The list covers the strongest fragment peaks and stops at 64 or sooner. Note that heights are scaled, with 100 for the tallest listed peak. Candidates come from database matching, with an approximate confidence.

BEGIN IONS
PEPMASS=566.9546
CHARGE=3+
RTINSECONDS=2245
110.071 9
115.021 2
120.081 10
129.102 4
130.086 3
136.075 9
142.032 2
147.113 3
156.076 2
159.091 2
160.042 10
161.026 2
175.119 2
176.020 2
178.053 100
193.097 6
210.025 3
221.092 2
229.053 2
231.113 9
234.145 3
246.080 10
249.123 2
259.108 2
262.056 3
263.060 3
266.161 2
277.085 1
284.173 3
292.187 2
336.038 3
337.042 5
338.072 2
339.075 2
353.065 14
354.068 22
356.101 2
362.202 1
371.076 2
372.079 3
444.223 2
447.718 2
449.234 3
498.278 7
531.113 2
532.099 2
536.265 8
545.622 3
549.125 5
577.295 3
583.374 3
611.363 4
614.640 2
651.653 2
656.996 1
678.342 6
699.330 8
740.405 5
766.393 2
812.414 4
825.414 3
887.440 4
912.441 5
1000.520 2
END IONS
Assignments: 147.113 = y1 +K | 234.145 = y2 +S | 362.202 = y4 +GA | 449.234 = y5 +S | 536.265 = y6 +S | 699.330 = y7 +Y | 812.414 = y8 +L | 498.278 = b4 | 611.363 = b5 +I | 740.405 = b6 +E | 887.440 = b7 +M(ox) | 444.223 = b7^2 | 1000.520 = b8 +L | 129.102 = y1-H2O | 130.086 = y1-NH3 | 545.622 = prec-CH4SO^3 | 136.075 = imm. Y
Interpretation: LRNNIEM(ox)LYSSGASK
How sure: secure
Competing matches: none close
PTMs: oxidation on M7
Elemental formula: C71H119N21O25S
Monoisotopic mass: 1697.8407 Da
Precursor mass error: +0.8 ppm
Bond coverage: 10 of 14
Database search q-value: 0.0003
Observed mass: 1697.842 Da
Order not fixed by the main ion series: L1-N4, G12-A13

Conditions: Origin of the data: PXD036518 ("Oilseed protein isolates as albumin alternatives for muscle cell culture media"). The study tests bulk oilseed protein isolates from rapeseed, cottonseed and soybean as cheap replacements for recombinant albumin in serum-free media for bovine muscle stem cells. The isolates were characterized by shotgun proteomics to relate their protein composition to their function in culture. Recorded for this sample: organism: Brassica napus; material: rapeseed protein isolate; extract: alkaline extraction, acid precipitation, soluble at pH 7.2, ultrafiltration 3 kDa. The peptides come from proteins digested with trypsin. Tandem mass spectra were obtained on Orbitrap Exploris 480 by means of HCD fragmentation.